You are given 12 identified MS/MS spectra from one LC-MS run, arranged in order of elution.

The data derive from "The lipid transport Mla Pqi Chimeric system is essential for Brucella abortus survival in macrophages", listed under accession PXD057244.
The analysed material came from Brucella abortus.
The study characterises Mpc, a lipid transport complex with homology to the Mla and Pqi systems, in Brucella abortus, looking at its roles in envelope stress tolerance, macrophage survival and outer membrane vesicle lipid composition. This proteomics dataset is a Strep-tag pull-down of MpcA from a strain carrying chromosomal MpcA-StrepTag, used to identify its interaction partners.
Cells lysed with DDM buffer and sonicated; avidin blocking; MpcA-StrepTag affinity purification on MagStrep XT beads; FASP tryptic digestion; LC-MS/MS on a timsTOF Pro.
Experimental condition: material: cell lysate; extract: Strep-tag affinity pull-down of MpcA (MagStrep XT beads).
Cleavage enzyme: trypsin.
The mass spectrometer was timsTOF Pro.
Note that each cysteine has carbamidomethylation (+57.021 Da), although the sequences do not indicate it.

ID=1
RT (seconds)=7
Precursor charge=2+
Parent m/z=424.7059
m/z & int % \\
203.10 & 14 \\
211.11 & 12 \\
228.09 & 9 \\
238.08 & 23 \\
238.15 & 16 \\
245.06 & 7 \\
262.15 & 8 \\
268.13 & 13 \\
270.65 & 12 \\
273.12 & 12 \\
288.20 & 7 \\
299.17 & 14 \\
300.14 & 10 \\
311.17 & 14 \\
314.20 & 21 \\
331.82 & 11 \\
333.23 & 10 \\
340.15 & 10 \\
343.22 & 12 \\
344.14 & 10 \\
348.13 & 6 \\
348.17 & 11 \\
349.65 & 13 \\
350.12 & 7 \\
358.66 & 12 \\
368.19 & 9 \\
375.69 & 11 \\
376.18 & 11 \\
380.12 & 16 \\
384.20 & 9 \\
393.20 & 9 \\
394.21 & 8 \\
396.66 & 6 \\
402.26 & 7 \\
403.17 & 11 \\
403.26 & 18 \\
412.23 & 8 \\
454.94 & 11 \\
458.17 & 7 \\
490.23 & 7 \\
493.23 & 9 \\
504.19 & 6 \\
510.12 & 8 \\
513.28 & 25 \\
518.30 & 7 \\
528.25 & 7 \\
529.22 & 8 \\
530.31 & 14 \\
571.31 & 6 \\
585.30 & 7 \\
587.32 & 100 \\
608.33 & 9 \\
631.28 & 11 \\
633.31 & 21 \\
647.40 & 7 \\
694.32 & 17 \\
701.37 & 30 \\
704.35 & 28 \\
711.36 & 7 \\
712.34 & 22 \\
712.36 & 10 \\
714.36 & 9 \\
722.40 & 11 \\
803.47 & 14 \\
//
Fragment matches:
288.20 → y2 +IR
530.31 → y4 +QN
587.32 → y5 +G
701.37 → y6 +N
513.28 → y4-NH3
245.06 → b2-NH3
Peptide matches: {"M[Oxidation]NGQNIR": "firm"}
Bonds covered: 4 of 6
Protein: Small ribosomal subunit protein uS10 (rpsJ, Q57CQ7)
Neutral mass: 847.397 Da

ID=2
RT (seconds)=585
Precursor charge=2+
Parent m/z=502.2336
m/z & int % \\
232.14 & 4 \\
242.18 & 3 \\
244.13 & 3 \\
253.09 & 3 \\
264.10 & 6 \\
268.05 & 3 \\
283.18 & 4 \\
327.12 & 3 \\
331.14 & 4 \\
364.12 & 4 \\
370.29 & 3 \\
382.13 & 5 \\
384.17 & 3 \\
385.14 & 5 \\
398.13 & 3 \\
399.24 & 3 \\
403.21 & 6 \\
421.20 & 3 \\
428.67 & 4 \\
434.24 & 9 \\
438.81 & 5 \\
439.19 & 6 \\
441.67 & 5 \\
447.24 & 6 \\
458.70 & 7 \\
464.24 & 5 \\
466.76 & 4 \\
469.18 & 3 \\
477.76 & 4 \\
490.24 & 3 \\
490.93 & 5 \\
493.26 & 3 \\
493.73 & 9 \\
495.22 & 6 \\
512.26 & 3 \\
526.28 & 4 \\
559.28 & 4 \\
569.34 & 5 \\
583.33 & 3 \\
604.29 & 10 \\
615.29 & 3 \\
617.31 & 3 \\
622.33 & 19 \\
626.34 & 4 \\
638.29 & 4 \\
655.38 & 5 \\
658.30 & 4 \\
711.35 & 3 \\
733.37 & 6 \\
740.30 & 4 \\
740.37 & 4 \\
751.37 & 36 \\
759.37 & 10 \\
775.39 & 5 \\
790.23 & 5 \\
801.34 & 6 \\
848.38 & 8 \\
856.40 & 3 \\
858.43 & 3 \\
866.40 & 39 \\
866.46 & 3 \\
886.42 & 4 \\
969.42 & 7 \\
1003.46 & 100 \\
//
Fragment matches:
622.33 → y5
751.37 → y6 +E
866.40 → y7 +D
253.09 → b2 +HD
382.13 → b3 +E
434.24 → y3-NH3
733.37 → y6-H2O
848.38 → y7-H2O
364.12 → b3-H2O
493.73 → parent-NH3^2+
1003.46 → parent
Peptide matches: {"HDENGLYR": "good"}
Bonds covered: 3 of 7
Protein: D-aminopeptidase (dap, Q579G4)
Neutral mass: 1002.453 Da

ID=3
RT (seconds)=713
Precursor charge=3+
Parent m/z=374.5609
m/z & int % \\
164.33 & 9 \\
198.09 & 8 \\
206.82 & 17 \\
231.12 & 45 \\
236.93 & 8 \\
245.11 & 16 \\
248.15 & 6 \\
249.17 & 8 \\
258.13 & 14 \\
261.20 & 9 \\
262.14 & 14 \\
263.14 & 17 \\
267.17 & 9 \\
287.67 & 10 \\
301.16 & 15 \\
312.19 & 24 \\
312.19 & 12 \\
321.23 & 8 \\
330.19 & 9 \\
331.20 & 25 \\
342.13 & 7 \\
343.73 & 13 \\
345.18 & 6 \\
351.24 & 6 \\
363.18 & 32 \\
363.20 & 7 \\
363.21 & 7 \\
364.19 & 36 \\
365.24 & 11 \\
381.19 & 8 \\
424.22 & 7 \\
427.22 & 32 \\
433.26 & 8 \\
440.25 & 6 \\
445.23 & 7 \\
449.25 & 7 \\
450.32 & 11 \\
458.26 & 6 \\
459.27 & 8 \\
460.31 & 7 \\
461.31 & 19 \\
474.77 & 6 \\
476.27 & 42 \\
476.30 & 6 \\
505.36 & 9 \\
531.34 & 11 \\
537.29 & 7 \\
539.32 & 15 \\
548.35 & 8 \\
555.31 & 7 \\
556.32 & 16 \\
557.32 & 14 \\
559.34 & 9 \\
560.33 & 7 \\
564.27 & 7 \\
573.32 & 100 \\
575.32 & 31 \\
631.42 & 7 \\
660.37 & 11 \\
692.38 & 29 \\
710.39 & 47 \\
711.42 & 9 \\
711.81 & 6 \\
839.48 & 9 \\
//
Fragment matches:
262.14 → y2 +DK
363.18 → y3 +T
476.27 → y4 +L
573.32 → y5 +P
710.39 → y6 +H
245.11 → y2-NH3
345.18 → y3-H2O
458.26 → y4-H2O
555.31 → y5-H2O
692.38 → y6-H2O
531.34 → b5-H2O
312.19 → internal PLT
363.21 → internal KHP
427.22 → internal PLTD
449.25 → internal HPLT
476.30 → internal KHPL
Peptide matches: {"ALVKHPLTDK": "firm"}
Bonds covered: 5 of 9
Protein: Probable transaldolase (tal, Q57B82)
Neutral mass: 1120.661 Da

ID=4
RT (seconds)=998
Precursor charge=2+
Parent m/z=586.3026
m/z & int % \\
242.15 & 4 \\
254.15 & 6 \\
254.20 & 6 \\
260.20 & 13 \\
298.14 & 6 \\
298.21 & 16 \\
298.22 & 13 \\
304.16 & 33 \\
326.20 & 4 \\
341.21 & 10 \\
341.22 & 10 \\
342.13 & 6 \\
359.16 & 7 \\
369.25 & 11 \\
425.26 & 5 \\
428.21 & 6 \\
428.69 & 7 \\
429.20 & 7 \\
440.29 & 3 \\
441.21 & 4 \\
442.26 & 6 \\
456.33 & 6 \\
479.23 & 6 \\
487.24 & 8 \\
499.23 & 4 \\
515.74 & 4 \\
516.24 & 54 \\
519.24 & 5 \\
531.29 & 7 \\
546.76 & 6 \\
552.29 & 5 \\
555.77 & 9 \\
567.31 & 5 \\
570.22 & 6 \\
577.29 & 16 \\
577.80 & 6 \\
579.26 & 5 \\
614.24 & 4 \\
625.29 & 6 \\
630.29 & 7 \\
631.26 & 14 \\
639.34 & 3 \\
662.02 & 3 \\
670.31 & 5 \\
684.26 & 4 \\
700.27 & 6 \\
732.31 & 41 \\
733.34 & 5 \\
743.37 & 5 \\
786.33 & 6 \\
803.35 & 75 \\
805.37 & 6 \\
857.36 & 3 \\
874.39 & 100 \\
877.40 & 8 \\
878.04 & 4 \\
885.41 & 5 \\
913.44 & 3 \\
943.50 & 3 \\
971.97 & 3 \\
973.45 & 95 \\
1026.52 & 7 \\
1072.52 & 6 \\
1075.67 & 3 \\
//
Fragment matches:
304.16 → y2 +ER
516.24 → y4 +PD
631.26 → y5 +D
732.31 → y6 +T
803.35 → y7 +A
874.39 → y8 +A
973.45 → y9 +V
487.24 → y9^2+
1072.52 → y10 +V
298.22 → b3 +VVV
369.25 → b4 +A
440.29 → b5 +A
614.24 → y5-NH3
786.33 → y7-NH3
857.36 → y8-NH3
428.69 → y8-H2O^2+
577.29 → parent-H2O^2+
242.15 → internal VAA
342.13 → internal PDE
359.16 → internal AATD
429.20 → y8-H2O^2+ M+1
Peptide matches: {"VVVAATDPDER": "firm"}
Bonds covered: 8 of 10
Protein: Riboflavin biosynthesis protein RibD (ribD, Q57DY3)
Neutral mass: 1170.591 Da

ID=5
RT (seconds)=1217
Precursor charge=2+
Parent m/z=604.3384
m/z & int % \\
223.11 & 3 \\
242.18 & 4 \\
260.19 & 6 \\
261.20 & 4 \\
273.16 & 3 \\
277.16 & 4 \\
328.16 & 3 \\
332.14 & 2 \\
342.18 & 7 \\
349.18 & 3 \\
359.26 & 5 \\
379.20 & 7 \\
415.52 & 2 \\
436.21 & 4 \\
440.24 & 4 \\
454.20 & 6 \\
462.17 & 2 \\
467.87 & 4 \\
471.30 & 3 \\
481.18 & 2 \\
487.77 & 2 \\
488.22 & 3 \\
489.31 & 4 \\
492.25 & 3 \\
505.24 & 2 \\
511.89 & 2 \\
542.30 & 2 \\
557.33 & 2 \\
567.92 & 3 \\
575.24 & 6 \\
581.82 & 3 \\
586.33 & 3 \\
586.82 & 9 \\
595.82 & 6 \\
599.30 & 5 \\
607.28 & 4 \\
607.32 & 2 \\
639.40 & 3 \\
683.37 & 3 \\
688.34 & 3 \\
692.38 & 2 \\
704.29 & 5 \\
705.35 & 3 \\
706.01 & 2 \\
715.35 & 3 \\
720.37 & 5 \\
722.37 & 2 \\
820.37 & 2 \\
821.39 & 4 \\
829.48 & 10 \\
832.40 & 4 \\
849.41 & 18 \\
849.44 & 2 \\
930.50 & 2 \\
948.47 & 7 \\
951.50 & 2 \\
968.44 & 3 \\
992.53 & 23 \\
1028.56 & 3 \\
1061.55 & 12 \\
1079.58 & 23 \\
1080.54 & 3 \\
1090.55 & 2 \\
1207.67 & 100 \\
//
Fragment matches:
260.19 → y2 +IK
359.26 → y3 +V
829.48 → y8
992.53 → y9 +Y
1079.58 → y10 +S
379.20 → b3 +KSY
436.21 → b4 +G
607.28 → b6 +GN
720.37 → b7 +I
849.41 → b8 +E
948.47 → b9 +V
1061.55 → b10 +I
242.18 → y2-H2O
487.77 → y9-H2O^2+
832.40 → b8-NH3
595.82 → parent-NH3^2+
1207.67 → parent
342.18 → internal GGNI
Peptide matches: {"KSYGGNIEVIK": "firm"}
Bonds covered: 9 of 10
Protein: sn-glycerol-3-phosphate import ATP-binding protein UgpC (ugpC, Q578E9)
Neutral mass: 1206.662 Da

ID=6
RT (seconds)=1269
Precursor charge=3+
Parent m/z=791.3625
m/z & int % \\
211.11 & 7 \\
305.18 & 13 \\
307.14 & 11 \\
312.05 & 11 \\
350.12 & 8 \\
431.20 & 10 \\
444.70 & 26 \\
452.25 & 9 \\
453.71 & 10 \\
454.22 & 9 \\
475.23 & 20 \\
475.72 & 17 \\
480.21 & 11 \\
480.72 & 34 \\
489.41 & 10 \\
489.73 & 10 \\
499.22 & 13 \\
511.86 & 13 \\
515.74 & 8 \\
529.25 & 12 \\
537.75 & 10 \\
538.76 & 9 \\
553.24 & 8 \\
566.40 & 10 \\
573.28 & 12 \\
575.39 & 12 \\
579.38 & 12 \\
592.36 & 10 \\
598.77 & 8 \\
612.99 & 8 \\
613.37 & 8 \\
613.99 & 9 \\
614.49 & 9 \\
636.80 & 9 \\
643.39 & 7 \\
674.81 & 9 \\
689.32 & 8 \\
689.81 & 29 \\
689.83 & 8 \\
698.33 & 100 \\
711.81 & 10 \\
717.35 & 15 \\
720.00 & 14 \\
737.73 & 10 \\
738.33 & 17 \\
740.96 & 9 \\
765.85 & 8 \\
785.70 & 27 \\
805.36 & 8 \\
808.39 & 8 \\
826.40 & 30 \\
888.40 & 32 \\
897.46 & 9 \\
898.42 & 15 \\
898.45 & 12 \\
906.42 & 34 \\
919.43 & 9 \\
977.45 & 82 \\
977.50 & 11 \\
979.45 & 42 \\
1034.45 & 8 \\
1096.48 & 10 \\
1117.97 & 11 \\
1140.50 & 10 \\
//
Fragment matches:
305.18 → y3 +TGK
452.25 → y4 +F
826.40 → y8
1140.50 → y11 +NEA
698.33 → y14^2+ +PAS
805.36 → b7
906.42 → b8 +T
453.71 → b8^2+
977.45 → b9 +A
537.75 → b10^2+ +P
573.28 → b11^2+ +A
738.33 → b14^2+ +SNE
1034.45 → b20^2+
808.39 → y8-H2O
689.32 → y14-H2O^2+
689.81 → y14-NH3^2+
888.40 → b8-H2O
444.70 → b8-H2O^2+
480.21 → b9-H2O^2+
785.70 → parent-NH3^3+
499.22 → internal PASNE
Peptide matches: {"GRNQYDATAPASNEADSTAFTGK": "good"}
Bonds covered: 10 of 22
Protein: Heme transporter BhuA (BruAb1_1345, Q57CF7)
Neutral mass: 2371.066 Da

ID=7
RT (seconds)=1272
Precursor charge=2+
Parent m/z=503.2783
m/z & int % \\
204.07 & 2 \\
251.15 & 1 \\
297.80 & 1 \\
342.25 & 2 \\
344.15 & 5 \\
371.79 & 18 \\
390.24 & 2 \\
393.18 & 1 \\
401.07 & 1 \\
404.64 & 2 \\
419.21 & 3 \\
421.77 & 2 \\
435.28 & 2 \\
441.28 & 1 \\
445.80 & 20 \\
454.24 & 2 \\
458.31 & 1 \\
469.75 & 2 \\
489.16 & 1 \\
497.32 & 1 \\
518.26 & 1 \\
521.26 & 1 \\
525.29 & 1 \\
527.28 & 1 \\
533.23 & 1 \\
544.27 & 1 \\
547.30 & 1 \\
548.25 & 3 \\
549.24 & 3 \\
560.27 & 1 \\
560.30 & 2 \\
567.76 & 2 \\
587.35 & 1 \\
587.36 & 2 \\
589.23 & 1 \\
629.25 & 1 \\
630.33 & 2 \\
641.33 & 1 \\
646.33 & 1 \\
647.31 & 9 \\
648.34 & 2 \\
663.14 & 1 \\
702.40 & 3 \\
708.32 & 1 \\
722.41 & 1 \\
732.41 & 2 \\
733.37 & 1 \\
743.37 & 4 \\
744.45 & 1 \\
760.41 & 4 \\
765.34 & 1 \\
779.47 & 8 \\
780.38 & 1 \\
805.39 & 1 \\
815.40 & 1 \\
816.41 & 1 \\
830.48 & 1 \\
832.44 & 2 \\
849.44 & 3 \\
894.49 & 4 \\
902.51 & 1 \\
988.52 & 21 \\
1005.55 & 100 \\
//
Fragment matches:
458.31 → y4
587.35 → y5 +E
849.44 → y7 +FD
419.21 → b3 +RFD
548.25 → b4 +E
647.31 → b5 +V
760.41 → b6 +L
441.28 → y4-NH3
743.37 → b6-NH3
1005.55 → parent
Peptide matches: {"RFDEVLAR": "good"}
Bonds covered: 5 of 7
Protein: Cytidylate kinase (cmk, Q57FY7)
Neutral mass: 1004.542 Da

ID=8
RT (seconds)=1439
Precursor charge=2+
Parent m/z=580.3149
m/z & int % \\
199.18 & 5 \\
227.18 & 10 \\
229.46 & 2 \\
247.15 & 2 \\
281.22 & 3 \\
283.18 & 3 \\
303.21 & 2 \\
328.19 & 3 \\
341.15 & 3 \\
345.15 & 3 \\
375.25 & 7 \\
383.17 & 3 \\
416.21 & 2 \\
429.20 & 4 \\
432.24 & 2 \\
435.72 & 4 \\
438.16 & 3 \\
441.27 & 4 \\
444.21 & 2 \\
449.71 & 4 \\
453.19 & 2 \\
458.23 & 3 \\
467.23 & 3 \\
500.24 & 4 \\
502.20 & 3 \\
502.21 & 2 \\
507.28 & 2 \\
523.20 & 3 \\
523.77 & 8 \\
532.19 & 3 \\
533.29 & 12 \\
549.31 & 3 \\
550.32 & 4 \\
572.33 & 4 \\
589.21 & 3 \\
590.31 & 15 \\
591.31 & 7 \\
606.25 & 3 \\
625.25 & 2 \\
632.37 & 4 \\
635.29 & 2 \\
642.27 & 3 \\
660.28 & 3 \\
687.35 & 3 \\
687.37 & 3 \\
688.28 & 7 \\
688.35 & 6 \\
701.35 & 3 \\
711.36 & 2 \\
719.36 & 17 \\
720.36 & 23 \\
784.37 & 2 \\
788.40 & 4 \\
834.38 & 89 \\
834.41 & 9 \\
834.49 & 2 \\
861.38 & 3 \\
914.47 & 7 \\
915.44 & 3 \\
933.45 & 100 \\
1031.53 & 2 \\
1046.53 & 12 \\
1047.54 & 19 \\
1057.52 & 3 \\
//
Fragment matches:
303.21 → y3 +GVK
432.24 → y4 +E
533.29 → y5 +T
590.31 → y6 +G
719.36 → y7 +E
834.38 → y8 +D
933.45 → y9 +V
467.23 → y9^2+
1046.53 → y10 +L
523.77 → y10^2+
227.18 → b2 +LL
441.27 → b4 +VD
701.35 → y7-H2O
915.44 → y9-H2O
458.23 → y9-H2O^2+
199.18 → a2
328.19 → internal LVD
Peptide matches: {"LLVDEGTEGVK": "firm"}
Bonds covered: 8 of 10
Protein: Pyruvate dehydrogenase E1 component subunit beta (pdhB, Q57D11)
Neutral mass: 1158.615 Da

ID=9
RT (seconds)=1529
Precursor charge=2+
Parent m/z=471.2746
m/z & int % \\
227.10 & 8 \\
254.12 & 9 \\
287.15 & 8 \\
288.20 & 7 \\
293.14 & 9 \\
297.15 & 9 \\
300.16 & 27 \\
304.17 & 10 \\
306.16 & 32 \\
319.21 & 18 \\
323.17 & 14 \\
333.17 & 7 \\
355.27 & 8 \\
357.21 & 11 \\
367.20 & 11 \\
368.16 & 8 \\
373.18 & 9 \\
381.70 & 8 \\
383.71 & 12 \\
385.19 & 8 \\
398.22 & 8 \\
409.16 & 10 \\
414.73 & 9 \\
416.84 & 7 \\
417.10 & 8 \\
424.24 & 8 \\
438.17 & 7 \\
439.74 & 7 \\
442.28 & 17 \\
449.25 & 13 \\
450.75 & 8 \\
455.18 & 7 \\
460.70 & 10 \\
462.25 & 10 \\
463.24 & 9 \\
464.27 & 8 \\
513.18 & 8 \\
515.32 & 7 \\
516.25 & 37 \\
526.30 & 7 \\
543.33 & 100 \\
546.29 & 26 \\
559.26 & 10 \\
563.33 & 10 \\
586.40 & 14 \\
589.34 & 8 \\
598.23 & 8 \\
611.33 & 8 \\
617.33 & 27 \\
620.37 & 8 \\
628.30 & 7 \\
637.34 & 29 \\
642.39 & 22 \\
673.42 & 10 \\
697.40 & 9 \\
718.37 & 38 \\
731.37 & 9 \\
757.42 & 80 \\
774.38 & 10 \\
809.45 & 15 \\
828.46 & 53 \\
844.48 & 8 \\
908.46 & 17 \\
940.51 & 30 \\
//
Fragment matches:
442.28 → y4
543.33 → y5 +T
642.39 → y6 +V
757.42 → y7 +D
828.46 → y8 +A
414.73 → y8^2+
300.16 → b3 +LAD
526.30 → y5-NH3
Peptide matches: {"LADVTGIPR": "firm"}
Bonds covered: 5 of 8
Protein: HTH iclR-type domain-containing protein (BruAb2_0849, Q577E4)
Neutral mass: 940.535 Da

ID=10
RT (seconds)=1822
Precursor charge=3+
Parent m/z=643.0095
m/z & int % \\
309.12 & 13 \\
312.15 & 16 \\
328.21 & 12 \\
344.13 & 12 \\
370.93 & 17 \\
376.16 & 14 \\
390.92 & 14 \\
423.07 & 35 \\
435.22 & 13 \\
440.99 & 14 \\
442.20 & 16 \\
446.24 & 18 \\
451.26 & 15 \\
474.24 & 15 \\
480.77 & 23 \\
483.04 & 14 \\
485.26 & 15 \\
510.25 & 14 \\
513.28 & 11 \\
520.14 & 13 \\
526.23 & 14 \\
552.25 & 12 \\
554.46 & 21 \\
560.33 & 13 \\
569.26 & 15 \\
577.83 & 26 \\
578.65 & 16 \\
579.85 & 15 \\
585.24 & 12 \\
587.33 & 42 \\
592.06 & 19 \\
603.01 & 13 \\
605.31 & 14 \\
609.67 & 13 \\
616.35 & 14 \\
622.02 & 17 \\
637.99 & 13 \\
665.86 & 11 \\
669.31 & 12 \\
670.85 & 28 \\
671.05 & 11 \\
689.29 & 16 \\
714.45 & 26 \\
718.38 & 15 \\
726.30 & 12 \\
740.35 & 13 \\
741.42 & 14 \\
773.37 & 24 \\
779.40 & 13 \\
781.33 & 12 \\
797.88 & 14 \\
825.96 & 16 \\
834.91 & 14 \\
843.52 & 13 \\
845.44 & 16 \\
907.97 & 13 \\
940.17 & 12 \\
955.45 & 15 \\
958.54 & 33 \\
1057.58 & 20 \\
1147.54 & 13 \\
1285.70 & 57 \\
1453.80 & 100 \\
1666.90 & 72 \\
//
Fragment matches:
714.45 → y7
958.54 → y9 +DE
1057.58 → y10 +V
577.83 → y11^2+ +P
670.85 → y13^2+ +GE
1453.80 → y14 +I
1666.90 → y16 +NV
474.24 → b4
587.33 → b5 +I
718.38 → y14-H2O^2+
312.15 → internal PVD
569.26 → internal PVDEAG
Peptide matches: {"IM[Oxidation]NVIGEPVDEAGPIKTK": "good"}
Bonds covered: 7 of 17
Protein: ATP synthase subunit beta (atpD, Q57B88)
Neutral mass: 1926.007 Da

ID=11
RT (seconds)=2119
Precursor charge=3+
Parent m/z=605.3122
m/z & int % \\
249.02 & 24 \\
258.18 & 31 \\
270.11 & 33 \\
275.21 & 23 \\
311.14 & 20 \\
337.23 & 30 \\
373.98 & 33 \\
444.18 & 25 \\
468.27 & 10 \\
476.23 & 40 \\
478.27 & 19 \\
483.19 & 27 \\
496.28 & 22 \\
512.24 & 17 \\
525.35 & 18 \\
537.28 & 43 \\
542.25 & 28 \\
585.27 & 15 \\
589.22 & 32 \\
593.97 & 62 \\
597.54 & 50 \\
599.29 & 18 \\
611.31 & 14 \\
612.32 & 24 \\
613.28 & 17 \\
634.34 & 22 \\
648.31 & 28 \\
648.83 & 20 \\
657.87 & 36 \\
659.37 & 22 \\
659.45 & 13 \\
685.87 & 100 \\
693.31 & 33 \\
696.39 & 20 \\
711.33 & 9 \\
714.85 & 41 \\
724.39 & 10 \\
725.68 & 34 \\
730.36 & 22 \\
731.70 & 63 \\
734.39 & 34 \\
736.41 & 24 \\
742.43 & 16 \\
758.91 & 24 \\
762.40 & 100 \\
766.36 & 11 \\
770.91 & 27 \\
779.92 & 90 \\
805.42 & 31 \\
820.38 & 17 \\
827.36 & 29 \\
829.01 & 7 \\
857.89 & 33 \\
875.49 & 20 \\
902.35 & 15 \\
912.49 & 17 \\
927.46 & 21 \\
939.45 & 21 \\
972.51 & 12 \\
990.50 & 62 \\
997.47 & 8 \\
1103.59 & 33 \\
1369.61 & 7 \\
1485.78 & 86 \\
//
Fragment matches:
275.21 → y2 +KK
762.40 → y7
875.49 → y8 +L
990.50 → y9 +D
1103.59 → y10 +L
685.87 → y13^2+ +GPL
1485.78 → y14 +D
444.18 → b5
711.33 → b8 +GPL
939.45 → b10 +LD
1369.61 → b14
258.18 → y2-NH3
972.51 → y9-H2O
734.39 → y14-H2O^2+
805.42 → y16-H2O^2+
311.14 → b4-H2O
483.19 → b6-H2O
693.31 → b8-H2O
270.11 → internal DGP
Peptide matches: {"EGAADGPLLDLSDDAVKK": "good"}
Bonds covered: 8 of 17
Protein: RNA polymerase sigma factor RpoD (rpoD, Q57C32)
Neutral mass: 1812.915 Da

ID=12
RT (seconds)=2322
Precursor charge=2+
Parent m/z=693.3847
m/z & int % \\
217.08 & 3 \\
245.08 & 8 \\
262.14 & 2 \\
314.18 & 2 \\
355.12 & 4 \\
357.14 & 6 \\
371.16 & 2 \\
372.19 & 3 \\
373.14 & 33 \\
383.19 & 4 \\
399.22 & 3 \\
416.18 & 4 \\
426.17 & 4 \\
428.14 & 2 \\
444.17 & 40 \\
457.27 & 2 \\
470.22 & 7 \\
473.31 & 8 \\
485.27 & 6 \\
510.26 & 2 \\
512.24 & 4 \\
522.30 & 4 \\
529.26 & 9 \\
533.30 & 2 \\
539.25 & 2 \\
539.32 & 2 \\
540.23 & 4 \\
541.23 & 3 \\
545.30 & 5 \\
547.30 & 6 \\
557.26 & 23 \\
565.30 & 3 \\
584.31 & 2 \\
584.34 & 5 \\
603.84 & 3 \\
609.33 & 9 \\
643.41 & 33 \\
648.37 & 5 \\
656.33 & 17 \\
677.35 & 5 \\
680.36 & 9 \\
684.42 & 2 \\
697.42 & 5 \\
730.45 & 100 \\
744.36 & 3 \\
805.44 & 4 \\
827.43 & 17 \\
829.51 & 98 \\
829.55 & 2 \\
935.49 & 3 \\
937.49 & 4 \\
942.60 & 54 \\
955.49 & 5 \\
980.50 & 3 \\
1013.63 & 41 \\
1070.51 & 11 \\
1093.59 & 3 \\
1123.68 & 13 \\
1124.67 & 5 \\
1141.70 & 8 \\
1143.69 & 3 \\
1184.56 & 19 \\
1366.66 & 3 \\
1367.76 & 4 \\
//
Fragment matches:
473.31 → y4
643.41 → y6 +GI
730.45 → y7 +S
829.51 → y8 +V
942.60 → y9 +L
1013.63 → y10 +A
1141.70 → y11 +Q
245.08 → b2 +DE
373.14 → b3 +Q
444.17 → b4 +A
557.26 → b5 +L
656.33 → b6 +V
1123.68 → y11-H2O
1124.67 → y11-NH3
355.12 → b3-H2O
426.17 → b4-H2O
539.25 → b5-H2O
540.23 → b5-NH3
217.08 → a2
416.18 → a4
529.26 → a5
372.19 → internal SGIN
Peptide matches: {"DEQALVSGINIVK": "firm"}
Bonds covered: 7 of 12
Protein: Large ribosomal subunit protein uL24 (rplX, Q57CR9)
Neutral mass: 1384.755 Da
Likely co-fragmented peptide: SLNNQFASFIDK/2 at m/z 692.35, with y2 262.14, y4 522.30, y5 609.33, y6 680.36, y7 827.43, y8 955.49